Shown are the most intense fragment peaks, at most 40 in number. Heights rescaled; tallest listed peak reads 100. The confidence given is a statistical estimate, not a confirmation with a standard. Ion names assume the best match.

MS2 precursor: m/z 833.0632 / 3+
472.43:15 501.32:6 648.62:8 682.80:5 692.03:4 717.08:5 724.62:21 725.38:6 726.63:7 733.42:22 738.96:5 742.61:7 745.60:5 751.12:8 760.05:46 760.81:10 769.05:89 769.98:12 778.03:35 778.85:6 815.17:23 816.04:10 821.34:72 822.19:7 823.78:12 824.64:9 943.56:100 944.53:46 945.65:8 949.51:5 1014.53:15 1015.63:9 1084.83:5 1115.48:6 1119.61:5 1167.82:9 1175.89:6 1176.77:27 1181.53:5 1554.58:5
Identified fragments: 745.60 y(7) | 943.56 y(9) | 472.43 y(9)^2 | 1014.53 y(10) | 1115.48 y(11) | 501.32 b(6) | 648.62 b(12)^2 | 692.03 b(13)^2 | 742.61 b(14)^2 | 1554.58 b(15) | 778.03 b(15)^2 | 1119.61 b(22)^2 | 1175.89 b(23)^2 | 682.80 b(13)-18^2 | 733.42 b(14)-18^2 | 769.05 b(15)-18^2 | 944.53 y(9) 13C | 1015.63 y(10) 13C
Proposed peptides: {"DGGIASHDYTYDSTAPTEATIAIK": "90%"}
Modifications: none
Calculated monoisotopic mass: 2496.1656 Da
Measured neutral mass: 2496.168 Da
Stretches of unproven order: D1-S6, H7-D12, P16-T17, E18-A22

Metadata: Species listed for the study: Bathymodiolus thermophilus and Bathymodiolus azoricus. Sample conditions: material: gill tissue. Cleaved with trypsin. Fragments were measured at unit resolution, so match them within 0.5 m/z.